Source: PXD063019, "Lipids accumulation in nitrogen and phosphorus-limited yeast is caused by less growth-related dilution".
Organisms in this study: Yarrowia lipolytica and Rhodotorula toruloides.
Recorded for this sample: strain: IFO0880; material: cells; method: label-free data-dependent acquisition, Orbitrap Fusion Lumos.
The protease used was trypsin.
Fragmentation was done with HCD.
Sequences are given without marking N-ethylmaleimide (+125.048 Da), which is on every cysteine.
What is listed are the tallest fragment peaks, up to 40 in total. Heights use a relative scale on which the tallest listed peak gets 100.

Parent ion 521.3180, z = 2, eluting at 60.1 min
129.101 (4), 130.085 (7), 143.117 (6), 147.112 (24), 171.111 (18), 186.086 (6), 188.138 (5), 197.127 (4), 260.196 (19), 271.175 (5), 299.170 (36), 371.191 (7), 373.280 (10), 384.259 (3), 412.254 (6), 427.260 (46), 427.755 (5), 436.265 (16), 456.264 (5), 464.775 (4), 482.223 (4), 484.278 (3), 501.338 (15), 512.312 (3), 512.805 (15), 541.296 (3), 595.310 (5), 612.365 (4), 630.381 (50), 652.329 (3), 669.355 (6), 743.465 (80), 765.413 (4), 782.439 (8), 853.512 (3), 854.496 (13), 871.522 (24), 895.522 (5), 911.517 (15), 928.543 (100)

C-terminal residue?
Lysine, symbol K.

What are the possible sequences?
LGQLEQILK (confident)

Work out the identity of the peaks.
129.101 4 y1-H2O
130.085 7 y1-NH3
143.117 6 a2
147.112 24 y1
171.111 18 b2
186.086 6 GQ internal
188.138 5 n/a
197.127 4 n/a
260.196 19 y2
271.175 5 a3
299.170 36 b3
371.191 7 QLE internal
373.280 10 y3
384.259 3 a4
412.254 6 b4
427.260 46 y7-H2O²⁺
427.755 5 y7-NH3²⁺
436.265 16 y7²⁺
456.264 5 y8-NH3²⁺
464.775 4 y8²⁺
482.223 4 n/a
484.278 3 LEQI internal
501.338 15 y4
512.312 3 p-H2O²⁺
512.805 15 p-NH3²⁺
541.296 3 b5
595.310 5 n/a
612.365 4 y5-H2O
630.381 50 y5
652.329 3 b6-NH3
669.355 6 b6
743.465 80 y6
765.413 4 b7-NH3
782.439 8 b7
853.512 3 y7-H2O
854.496 13 y7-NH3
871.522 24 y7
895.522 5 b8
911.517 15 y8-NH3
928.543 100 y8

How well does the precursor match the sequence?
By calculation the m/z is 521.3188, which means an error of -1.5 ppm.

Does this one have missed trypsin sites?
Missed cleavages: none.